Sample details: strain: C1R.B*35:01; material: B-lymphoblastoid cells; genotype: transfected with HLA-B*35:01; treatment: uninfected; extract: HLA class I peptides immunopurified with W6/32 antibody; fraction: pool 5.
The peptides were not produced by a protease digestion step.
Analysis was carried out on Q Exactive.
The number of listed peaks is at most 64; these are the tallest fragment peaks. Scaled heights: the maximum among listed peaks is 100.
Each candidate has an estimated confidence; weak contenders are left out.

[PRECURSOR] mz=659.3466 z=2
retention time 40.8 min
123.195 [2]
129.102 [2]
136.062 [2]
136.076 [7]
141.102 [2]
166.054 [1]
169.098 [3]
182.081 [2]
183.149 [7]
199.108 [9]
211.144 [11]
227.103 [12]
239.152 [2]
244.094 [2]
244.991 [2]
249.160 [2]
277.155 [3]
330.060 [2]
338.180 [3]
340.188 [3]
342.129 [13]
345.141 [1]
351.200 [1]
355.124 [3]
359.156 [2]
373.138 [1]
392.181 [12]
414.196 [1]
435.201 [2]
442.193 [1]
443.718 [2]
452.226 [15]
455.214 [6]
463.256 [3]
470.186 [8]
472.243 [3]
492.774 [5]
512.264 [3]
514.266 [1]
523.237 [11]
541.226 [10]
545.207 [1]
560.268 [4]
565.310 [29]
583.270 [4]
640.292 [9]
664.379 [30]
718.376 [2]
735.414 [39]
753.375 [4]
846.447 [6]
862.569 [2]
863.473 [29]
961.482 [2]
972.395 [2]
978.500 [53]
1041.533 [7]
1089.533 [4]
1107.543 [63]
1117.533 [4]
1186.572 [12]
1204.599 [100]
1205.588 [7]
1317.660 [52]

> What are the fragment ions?
182.081 = y1; 338.180 = y2; 452.226 = y3; 565.310 = y4; 664.379 = y5; 735.414 = y6; 863.473 = y7; 978.500 = y8; 1107.543 = y9; 1204.599 = y10; 211.144 = b2; 340.188 = b3; 455.214 = b4; 583.270 = b5; 753.375 = b7; 435.201 = y3-NH3; 846.447 = y7-NH3; 961.482 = y8-NH3; 1089.533 = y9-H2O; 183.149 = a2; 199.108 = internal PE-CO; 227.103 = internal PE; 244.094 = internal DQ; 342.129 = internal PED; 355.124 = internal EDQ-H2O; 373.138 = internal EDQ; 414.196 = internal DQAV; 470.186 = internal PEDQ; 541.226 = internal PEDQA; 640.292 = internal PEDQAV; 136.076 = imm Y

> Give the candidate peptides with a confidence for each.
LPEDQAVINRY
Posterior probability: 0.99

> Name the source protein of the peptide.
Dihydroorotate dehydrogenase (quinone), mitochondrial (DHODH, Q02127), residues 136 to 146.

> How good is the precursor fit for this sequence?
The expected m/z is 659.3435, making the error +4.7 ppm.

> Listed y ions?
y1, y2, y3, y4, y5, y6, y7, y8, y9 and y10.